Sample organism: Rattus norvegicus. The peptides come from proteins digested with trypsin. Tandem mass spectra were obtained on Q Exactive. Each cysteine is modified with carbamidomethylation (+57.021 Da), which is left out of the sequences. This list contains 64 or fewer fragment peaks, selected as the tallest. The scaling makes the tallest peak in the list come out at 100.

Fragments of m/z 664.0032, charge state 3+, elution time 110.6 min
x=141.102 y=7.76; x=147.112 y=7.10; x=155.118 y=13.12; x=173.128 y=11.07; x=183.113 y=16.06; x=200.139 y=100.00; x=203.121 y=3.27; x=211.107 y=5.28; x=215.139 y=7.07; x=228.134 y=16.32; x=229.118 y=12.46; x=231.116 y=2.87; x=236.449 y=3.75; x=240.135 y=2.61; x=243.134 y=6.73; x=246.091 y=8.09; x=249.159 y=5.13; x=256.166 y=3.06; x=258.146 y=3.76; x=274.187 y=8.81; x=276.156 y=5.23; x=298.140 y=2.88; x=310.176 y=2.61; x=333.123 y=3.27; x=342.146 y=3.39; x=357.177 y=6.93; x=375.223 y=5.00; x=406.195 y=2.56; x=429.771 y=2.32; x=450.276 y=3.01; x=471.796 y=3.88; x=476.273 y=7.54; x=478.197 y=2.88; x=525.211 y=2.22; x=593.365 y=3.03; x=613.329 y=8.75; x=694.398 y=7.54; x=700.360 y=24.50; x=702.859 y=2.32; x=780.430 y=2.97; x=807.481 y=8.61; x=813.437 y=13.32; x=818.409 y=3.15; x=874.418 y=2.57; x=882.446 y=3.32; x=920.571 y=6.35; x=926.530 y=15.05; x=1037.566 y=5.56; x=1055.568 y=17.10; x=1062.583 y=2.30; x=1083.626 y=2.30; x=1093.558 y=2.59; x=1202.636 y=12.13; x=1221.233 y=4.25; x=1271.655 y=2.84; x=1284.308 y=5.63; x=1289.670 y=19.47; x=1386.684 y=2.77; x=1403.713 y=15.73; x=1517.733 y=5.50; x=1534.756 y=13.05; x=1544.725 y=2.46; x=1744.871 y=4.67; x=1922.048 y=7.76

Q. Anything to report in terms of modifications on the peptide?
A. No, there is none to report.

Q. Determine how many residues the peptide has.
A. Number of residues: 17.

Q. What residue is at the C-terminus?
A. Lysine [K].

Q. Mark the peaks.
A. 147.112 = y1, 276.156 = y2, 375.223 = y3, 476.273 = y4, 613.329 = y5, 700.360 = y6, 813.437 = y7, 926.530 = y8, 1055.568 = y9, 1202.636 = y10, 1289.670 = y11, 1403.713 = y12, 1534.756 = y13, 228.134 = b2, 357.177 = b3, 258.146 = y2-H2O, 1037.566 = y9-H2O, 1271.655 = y11-H2O, 1386.684 = y12-NH3, 1517.733 = y13-NH3, 1744.871 = y15-H2O, 211.107 = b2-NH3, 200.139 = a2, 203.121 = internal-VM-CO, 215.139 = internal-IE-CO, 229.118 = internal-EV, 231.116 = internal-VM, 243.134 = internal-IE, 246.091 = internal-MN, 333.123 = internal-MNS

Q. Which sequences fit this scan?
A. NIEVMNSFELLSHTVEK
Confidence: 99%

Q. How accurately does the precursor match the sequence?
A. Referenced to the computed m/z of 664.0032, the error is 0.0 ppm.